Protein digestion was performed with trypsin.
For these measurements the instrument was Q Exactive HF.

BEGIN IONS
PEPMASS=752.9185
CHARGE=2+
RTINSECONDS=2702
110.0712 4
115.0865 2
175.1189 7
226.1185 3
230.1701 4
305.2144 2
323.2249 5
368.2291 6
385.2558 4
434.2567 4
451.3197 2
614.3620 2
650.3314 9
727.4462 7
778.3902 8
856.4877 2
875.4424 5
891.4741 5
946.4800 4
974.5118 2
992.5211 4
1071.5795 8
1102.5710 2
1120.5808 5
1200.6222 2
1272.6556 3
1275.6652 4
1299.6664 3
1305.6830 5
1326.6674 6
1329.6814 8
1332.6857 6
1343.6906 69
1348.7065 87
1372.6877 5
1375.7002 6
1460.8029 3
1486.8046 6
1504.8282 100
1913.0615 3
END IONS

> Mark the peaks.
175.1189 y1
385.2558 y3
614.3620 y5
727.4462 y6
856.4877 y7
1071.5795 y9
434.2567 b1
778.3902 b4
891.4741 b5
992.5211 b6
1120.5808 b7
368.2291 y3-NH3
974.5118 b6-H2O
1102.5710 b7-H2O
1504.8282 parent
305.2144 whole tag

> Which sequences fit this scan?
1. (+304.21)-ENTELTQPLR (confident)

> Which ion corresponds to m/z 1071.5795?
What appears at m/z 1071.5795 is y9, namely the last 9 residues (NTELTQPLR), charge 1+.

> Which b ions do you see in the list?
b1, b4, b5, b6 and b7.

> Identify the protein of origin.
Afadin (Afdn, O35889), residues 1000 to 1009; it is shared, with other genes numbering 1.

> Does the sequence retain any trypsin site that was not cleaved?
None present.